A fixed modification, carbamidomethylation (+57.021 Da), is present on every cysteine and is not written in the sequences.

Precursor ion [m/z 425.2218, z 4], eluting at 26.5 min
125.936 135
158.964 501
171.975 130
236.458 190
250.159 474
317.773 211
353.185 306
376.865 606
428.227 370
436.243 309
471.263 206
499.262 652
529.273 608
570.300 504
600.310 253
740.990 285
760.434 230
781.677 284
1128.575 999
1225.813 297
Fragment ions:
m/z 250.159: y4²⁺
m/z 436.243: y7²⁺ +KED
m/z 529.273: y9²⁺ +GE
m/z 353.185: y9³⁺
m/z 1128.575: y10 +A
m/z 376.865: y10³⁺
m/z 600.310: y11²⁺ +A
m/z 428.227: b4
m/z 499.262: b5 +A
m/z 570.300: b6 +A
Peptide call: REAAAAAGEKEDAPRR
Chance of being right: 0.90
Chemical formula: C68H116N26O25; Precursor mass error: -1.4 ppm; Backbone bonds with an ion: 6 of 15; Precursor neutral mass: 1696.858 Da; Order not shown by the fragments: R1-A4, G8-E9, K10-D12, A13-R16

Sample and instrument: The specimen is from Salmonella enterica subsp. enterica serovar Typhimurium str. 14028S. Sample conditions: strain: 14028s (NCTC 12023); genotype: wild type; material: whole cell lysate; treatment: growth temperature 20 °C; medium: LB medium. The digesting enzyme was trypsin. MS instrument: Q Exactive.